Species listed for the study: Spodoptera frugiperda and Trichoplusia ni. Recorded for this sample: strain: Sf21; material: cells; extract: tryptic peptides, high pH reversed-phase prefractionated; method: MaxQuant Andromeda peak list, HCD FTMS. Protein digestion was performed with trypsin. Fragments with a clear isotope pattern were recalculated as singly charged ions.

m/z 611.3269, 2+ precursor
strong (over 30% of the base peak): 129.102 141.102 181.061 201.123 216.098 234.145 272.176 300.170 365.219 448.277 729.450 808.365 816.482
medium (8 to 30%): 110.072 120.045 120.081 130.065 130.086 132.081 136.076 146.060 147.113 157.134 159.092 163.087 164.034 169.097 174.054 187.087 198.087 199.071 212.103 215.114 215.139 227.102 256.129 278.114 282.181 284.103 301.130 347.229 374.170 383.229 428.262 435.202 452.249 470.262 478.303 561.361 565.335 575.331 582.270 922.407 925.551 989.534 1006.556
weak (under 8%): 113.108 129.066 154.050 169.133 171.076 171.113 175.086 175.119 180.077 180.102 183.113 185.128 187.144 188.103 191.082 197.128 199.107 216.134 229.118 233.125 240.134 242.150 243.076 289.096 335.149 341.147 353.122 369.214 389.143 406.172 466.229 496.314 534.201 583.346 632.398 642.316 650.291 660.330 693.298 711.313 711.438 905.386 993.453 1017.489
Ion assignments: 147.113 is y(1)+ +K, 234.145 is y(2)+ +S, 347.229 is y(3)+ +I, 448.277 is y(4)+ +T, 561.361 is y(5)+ +L, 632.398 is y(6)+ +A, 729.450 is y(7)+ +P, 816.482 is y(8)+ +S, 1006.556 is y(9)+ +W[+3.9949], 216.098 is b(2)+ +SQ, 406.172 is b(3)+ +W[+3.9949], 129.102 is y(1)-H2O+, 130.086 is y(1)-NH3+, 216.134 is y(2)-H2O+, 272.176 is y(5)-H2O++, 711.438 is y(7)-H2O+, 989.534 is y(9)-NH3+, 198.087 is b(2)-H2O+, 199.071 is b(2)-NH3+, 389.143 is b(3)-NH3+, 188.103 is a(2)+, 256.129 is int. SPA, 282.181 is int. PAL, 369.214 is int. SPAL, 383.229 is int. PALT, 496.314 is int. PALTI, 583.346 is int. PALTIS, 159.092 is imm W
Top hit: SQW[+3.9949]SPALTISK [90%]
Modifications: oxidation to kynurenine on W3
Monoisotopic mass: 1220.6401 Da
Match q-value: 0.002
Precursor neutral mass: 1220.639 Da